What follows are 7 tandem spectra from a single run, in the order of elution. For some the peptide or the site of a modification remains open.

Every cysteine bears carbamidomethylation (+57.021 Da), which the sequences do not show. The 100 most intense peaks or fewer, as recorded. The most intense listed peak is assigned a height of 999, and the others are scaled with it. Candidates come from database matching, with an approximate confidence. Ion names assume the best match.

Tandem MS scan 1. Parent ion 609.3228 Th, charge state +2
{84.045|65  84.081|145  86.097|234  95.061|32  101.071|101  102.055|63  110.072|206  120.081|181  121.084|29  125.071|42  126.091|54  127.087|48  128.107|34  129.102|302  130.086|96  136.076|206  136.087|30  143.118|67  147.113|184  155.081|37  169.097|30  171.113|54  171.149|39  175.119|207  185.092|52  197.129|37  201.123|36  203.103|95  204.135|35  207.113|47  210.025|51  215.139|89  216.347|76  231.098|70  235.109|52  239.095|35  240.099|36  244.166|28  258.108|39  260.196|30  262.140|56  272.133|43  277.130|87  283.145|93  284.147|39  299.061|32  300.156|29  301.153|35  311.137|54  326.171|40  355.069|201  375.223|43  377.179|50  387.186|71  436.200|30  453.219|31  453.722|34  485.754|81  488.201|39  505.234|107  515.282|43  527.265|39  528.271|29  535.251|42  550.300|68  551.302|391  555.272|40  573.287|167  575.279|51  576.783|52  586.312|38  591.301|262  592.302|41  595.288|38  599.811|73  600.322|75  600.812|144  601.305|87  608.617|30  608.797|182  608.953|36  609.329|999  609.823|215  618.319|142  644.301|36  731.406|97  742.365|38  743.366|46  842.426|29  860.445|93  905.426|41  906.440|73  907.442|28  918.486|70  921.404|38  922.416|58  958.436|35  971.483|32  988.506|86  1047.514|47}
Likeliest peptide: unidentified
Observed mass: 1216.631 Da

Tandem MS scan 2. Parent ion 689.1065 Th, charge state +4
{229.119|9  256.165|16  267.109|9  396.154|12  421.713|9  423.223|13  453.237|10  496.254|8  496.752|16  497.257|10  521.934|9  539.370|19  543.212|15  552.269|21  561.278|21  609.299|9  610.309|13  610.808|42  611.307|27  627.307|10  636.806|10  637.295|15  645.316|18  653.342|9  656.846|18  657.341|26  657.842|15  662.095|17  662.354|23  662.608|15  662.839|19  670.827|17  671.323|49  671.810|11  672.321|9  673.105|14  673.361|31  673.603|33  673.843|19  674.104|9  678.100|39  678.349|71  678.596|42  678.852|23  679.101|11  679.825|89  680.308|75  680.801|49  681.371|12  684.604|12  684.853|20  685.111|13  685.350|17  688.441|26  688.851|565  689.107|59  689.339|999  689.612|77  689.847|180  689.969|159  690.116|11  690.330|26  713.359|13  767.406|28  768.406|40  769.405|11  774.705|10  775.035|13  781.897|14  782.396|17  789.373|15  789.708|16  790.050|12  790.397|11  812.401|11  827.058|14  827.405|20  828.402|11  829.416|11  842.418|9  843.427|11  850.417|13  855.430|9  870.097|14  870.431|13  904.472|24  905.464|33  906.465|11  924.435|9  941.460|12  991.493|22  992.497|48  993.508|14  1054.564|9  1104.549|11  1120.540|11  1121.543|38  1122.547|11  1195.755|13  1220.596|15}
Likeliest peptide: unknown
Observed mass: 2752.397 Da

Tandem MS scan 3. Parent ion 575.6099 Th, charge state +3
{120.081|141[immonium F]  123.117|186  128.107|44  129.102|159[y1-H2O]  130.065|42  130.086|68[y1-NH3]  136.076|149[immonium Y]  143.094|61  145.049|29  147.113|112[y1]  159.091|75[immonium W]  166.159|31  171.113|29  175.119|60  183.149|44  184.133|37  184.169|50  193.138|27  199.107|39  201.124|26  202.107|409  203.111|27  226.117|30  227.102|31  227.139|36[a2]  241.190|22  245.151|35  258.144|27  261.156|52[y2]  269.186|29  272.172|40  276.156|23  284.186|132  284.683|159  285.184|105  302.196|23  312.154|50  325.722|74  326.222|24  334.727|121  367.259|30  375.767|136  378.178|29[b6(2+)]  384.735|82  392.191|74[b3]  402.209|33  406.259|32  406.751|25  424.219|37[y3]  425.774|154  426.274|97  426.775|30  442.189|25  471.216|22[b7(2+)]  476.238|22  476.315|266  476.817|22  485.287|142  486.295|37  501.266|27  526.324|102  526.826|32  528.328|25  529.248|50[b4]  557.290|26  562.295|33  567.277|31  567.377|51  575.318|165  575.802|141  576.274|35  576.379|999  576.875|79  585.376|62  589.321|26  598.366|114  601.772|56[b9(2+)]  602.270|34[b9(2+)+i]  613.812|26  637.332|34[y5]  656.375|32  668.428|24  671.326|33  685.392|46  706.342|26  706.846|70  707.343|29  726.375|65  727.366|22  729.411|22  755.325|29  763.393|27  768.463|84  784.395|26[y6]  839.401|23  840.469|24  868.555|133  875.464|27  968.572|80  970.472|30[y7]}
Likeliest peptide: [Delta:H(2)C(2)]-LDHHPEWFNVYNK (0.70)
Observed mass: 1723.808 Da

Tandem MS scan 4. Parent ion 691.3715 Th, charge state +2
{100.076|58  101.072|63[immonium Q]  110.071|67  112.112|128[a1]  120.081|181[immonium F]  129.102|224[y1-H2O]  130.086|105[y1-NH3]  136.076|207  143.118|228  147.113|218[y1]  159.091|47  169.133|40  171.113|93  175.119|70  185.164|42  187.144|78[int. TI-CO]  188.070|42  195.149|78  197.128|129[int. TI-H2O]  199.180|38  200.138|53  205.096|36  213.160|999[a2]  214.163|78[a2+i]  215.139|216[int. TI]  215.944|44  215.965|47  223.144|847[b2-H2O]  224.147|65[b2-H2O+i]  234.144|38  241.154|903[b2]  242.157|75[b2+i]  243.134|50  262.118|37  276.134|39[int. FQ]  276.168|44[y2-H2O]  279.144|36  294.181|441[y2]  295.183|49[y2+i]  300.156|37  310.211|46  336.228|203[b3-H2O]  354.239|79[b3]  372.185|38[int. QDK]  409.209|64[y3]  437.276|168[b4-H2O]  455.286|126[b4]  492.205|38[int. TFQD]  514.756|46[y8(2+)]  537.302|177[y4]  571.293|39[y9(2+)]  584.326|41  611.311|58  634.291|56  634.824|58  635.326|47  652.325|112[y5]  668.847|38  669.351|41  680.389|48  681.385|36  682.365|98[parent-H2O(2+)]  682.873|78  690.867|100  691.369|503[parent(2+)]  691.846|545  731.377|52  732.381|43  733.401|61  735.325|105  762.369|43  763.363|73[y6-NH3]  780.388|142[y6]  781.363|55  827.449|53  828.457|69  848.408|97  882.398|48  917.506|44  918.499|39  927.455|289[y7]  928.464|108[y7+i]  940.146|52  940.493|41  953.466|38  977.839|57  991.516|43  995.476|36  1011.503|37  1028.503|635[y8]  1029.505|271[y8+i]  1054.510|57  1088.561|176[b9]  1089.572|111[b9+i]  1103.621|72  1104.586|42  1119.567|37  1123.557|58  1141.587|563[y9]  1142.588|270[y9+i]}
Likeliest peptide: [Delta:H(2)C(2)]-ITITFQDKDFK (0.60)
Observed mass: 1380.728 Da

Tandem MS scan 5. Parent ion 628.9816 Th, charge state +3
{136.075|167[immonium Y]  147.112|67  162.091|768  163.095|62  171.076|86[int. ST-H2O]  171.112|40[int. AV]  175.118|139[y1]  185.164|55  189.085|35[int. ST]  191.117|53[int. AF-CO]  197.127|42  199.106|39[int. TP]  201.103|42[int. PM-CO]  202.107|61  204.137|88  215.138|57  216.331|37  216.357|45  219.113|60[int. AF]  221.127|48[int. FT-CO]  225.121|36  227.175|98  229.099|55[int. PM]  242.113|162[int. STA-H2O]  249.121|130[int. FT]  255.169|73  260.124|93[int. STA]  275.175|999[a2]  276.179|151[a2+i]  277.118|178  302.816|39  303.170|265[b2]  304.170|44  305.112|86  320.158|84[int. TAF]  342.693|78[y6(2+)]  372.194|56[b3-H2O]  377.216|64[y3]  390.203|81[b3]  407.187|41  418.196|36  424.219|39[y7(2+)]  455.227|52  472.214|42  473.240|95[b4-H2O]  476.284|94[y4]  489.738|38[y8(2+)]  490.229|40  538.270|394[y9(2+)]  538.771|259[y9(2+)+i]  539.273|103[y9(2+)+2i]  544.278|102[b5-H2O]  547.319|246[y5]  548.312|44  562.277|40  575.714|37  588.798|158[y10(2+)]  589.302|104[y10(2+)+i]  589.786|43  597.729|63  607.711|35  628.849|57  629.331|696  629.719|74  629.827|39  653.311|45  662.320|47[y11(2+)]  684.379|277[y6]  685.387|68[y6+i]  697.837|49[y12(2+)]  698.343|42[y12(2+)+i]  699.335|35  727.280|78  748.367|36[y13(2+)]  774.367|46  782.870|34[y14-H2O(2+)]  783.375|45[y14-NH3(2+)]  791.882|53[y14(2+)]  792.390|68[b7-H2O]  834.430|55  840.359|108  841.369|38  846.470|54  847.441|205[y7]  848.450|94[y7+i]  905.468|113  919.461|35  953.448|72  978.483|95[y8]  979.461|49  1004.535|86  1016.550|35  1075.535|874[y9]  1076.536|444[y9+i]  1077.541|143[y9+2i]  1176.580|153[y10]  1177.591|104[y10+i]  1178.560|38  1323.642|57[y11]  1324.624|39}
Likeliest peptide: [Delta:H(2)C(2)]-IYSTAFTPMYHAVTTR (0.85)
Monoisotopic mass: 1883.9240 Da; Observed mass: 1883.923 Da; Residues the ladder does not order: I1-Y2

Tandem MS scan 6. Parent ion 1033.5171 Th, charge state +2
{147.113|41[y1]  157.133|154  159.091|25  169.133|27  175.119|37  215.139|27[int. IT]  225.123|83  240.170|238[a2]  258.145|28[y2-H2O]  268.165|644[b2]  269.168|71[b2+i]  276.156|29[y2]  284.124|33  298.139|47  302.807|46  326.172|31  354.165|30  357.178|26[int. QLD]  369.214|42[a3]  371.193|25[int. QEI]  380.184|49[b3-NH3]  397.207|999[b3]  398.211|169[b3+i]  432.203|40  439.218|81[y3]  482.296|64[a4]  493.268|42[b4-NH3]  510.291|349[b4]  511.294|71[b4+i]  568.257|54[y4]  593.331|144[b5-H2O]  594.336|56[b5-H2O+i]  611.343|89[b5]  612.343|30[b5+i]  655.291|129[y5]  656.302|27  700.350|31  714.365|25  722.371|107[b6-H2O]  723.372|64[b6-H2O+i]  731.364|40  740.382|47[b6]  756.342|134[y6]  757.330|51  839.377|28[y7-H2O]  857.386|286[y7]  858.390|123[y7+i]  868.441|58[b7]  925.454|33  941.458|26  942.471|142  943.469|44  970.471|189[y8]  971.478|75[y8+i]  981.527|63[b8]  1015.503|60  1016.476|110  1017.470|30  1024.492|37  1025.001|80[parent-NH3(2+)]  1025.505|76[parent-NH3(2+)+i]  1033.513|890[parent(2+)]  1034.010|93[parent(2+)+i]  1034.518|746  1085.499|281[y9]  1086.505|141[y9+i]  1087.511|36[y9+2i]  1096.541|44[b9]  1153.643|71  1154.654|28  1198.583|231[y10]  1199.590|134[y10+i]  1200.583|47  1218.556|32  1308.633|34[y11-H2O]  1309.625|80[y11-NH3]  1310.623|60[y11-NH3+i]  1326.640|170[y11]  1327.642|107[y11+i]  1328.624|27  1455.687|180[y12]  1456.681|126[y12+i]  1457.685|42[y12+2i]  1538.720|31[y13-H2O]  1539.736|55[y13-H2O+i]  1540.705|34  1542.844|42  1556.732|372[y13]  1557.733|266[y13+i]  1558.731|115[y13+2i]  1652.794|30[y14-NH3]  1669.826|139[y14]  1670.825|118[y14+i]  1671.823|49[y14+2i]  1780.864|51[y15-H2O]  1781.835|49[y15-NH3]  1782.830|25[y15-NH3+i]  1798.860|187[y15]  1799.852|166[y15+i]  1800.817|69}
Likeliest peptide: [Delta:H(2)C(2)]-IQEITEQLDITTSEYEK (0.55)
Observed mass: 2065.020 Da

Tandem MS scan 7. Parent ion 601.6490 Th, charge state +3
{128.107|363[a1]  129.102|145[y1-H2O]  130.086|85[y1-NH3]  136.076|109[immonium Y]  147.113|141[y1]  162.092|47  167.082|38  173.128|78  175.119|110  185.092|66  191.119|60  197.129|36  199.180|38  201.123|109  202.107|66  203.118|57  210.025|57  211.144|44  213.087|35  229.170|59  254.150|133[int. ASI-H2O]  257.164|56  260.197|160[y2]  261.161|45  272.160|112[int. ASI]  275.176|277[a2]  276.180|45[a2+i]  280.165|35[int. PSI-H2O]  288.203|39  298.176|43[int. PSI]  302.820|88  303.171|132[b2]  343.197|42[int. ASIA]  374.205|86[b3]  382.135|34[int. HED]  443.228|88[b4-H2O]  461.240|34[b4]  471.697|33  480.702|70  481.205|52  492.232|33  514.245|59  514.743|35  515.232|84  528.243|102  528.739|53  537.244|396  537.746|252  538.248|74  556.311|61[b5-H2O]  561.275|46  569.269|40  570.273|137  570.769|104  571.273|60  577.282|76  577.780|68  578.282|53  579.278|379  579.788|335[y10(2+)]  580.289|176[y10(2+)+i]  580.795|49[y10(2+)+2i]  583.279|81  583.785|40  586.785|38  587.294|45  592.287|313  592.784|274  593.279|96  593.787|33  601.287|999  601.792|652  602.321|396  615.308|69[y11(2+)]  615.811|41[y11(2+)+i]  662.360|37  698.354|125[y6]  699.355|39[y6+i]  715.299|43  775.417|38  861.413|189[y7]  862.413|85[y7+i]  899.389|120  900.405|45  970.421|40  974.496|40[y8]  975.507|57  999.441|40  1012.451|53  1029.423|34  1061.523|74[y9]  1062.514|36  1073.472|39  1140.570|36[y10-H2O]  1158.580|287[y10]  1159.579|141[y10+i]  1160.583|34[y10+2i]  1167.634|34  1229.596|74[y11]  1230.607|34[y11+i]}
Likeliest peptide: [Acetyl]-IFASIAPSIYGHEDIK (0.85)
Monoisotopic mass: 1801.9251 Da; Observed mass: 1801.925 Da; Residues the ladder does not order: I1-F2, G11-D14

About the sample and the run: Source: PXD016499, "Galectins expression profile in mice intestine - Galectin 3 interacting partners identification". Species: Mus musculus. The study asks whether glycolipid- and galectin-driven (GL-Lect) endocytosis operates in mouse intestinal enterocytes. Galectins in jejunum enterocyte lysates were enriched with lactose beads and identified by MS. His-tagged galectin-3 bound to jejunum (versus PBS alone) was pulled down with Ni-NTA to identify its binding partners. Conditions of this sample: strain: C57BL/6; material: jejunum enterocytes. Proteins were cut into peptides with trypsin. Fragmentation technique: HCD.